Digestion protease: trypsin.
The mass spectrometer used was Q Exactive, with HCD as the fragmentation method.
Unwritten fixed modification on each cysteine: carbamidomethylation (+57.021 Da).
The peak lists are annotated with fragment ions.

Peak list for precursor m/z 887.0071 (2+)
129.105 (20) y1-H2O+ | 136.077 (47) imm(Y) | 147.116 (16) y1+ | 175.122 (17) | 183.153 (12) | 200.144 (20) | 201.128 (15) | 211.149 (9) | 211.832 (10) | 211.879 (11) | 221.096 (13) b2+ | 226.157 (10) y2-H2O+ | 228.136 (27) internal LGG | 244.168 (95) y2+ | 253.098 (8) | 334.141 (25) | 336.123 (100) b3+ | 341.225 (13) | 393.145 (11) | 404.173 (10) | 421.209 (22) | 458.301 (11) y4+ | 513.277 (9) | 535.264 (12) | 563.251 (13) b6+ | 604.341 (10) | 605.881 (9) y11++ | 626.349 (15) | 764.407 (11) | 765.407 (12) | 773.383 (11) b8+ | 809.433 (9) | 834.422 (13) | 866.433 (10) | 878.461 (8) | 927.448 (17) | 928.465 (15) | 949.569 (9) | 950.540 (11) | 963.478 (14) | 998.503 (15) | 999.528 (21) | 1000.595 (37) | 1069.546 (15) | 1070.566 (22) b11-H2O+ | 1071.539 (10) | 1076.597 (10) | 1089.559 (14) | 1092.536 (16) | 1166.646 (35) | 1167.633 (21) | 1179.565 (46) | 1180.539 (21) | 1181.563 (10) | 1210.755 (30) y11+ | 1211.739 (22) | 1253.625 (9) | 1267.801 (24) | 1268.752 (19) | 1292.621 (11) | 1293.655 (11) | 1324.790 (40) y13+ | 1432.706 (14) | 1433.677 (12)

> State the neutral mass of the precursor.
The m/z less the proton mass (1.00728), all multiplied by 2, is 1772.000 Da.

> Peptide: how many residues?
17 residues long.

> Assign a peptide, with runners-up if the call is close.
YGDLGGPIITTQVTIPK, 0.99

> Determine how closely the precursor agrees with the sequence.
Calculated m/z: 886.9933; error: +15.6 ppm.

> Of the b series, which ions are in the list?
b2, b3, b6 and b8.

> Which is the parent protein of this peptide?
Heterogeneous nuclear ribonucleoprotein K (HNRNPK, P61978), residues 380 to 396.